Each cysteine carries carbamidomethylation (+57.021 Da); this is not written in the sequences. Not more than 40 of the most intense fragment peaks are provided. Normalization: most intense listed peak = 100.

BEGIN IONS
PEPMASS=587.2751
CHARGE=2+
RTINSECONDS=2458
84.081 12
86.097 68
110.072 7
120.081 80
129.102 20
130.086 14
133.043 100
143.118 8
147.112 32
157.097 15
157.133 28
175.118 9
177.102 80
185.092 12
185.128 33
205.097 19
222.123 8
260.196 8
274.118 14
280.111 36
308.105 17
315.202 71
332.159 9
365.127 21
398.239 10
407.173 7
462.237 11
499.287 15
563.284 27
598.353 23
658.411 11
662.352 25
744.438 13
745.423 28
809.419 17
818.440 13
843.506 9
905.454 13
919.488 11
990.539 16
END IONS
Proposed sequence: GFCFVTM(ox)PAK
P(correct): 99%
Runners-up: nothing close
Modifications: oxidation on M7
Calculated monoisotopic mass: 1172.5358 Da
Precursor mass error: -0.2 ppm
Share of listed intensity explained: 70%
Bonds covered: 7 of 9
From protein: RRM domain-containing protein (PTTT1_LOCUS54228, A0A8J9SJB2)
Measured neutral mass: 1172.536 Da
Peak labels: 84.081: imm K-NH3; 120.081: imm F; 129.102: y1-H2O; 130.086: y1-NH3; 133.043: imm C(cam); 147.112: y1; 177.102: a2; 205.097: b2; 280.111: internal FC-CO; 308.105: internal FC; 315.202: y3; 365.127: b3; 398.239: y4-CH4SO; 407.173: internal CFV; 462.237: y4; 499.287: y5-CH4SO; 563.284: y5; 598.353: y6-CH4SO; 662.352: y6; 745.423: y7-CH4SO; 809.419: y7; 905.454: y8-CH4SO

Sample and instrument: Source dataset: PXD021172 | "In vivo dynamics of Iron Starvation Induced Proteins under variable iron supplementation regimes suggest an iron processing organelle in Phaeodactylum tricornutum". Sample species: Phaeodactylum tricornutum. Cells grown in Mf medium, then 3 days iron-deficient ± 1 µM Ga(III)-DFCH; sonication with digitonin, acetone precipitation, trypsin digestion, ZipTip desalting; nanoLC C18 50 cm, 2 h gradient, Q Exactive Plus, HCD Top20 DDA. Enzyme used for proteolysis: trypsin. Spectrometer: Q Exactive Plus.